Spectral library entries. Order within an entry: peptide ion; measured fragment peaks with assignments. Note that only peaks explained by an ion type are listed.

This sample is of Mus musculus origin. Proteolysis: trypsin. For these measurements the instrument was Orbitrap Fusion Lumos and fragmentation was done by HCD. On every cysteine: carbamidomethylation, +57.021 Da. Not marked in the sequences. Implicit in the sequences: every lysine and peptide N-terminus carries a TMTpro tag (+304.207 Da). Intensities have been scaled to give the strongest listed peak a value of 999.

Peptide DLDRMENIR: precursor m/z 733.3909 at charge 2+
158.092 80 y1-NH3
175.119 396 y1
288.202 127 y2
305.215 342 whole tag
402.246 147 y3
409.718 170 y6++
420.241 181 b1
523.774 316 y8++
589.790 105 b7++
648.357 154 b3
662.330 194 y5
724.384 597 precursor-H2O++
724.878 999 precursor-NH3++
818.430 141 y6
1029.508 117 y8-NH3
Confidence: firm

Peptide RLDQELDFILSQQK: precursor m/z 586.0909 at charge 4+
101.071 52 immonium Q
120.081 136 immonium F
216.098 83 internal SQ
281.680 34 y2-NH3++
305.214 72 whole tag
345.217 136 b3++
451.320 709 y1
561.369 36 y2-H2O
562.351 122 y2-NH3
579.379 247 y2
587.824 999 b7++
661.358 928 b8++
689.426 49 b3
690.413 73 y3-NH3
707.438 34 y3
717.900 387 b9++
774.442 59 b10++
777.443 51 y4-NH3
794.470 65 y4
809.453 35 b11-NH3++
1174.643 104 b7
1321.704 95 b8
Confidence: firm

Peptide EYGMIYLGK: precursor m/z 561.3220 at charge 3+
104.053 69 immonium M
136.076 624 immonium Y
171.113 10 internal LG
249.160 131 internal IY-CO
277.155 38 internal IY
305.215 52 whole tag
311.217 16 y3++
434.257 93 b1
451.320 136 y1
508.342 999 y2
597.321 49 b2
621.426 253 y3
654.343 379 b3
757.388 158 a4
784.490 122 y4
785.383 940 b4
870.473 82 a5
898.468 545 b5
1033.538 27 a6
1061.532 117 b6
Confidence: firm

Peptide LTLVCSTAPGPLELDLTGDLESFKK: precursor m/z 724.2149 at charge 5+
120.081 41 immonium F
155.081 115 internal PG
183.149 96 internal PL-CO
211.144 73 internal PL
252.135 72 internal PGP
274.103 57 internal TGD
305.214 88 whole tag
340.188 126 internal PLE
365.219 89 internal PGPL
397.209 41 internal GPLE
418.299 155 b1
442.316 107 y2++
451.321 274 y1
494.261 194 internal PGPLE
501.337 74 b2-H2O
515.849 176 y3++
519.346 266 b2
559.365 378 y4++
604.435 53 a3
607.346 130 internal PGPLEL
614.423 63 b3-H2O
614.882 54 y5-H2O++
623.886 268 y5++
632.431 920 b3
680.430 165 y6++
703.503 44 a4
731.499 999 b4
737.944 60 y7++
766.453 351 y8++
816.977 288 y9++
823.137 133 y17+++
873.517 110 y10++
891.530 160 b5
931.034 110 y11++
978.562 53 b6
987.572 117 y12++
1052.096 63 y13++
1061.595 87 b7-H2O
1079.604 45 b7
1132.637 96 b8-H2O
1150.643 104 b8
Confidence: firm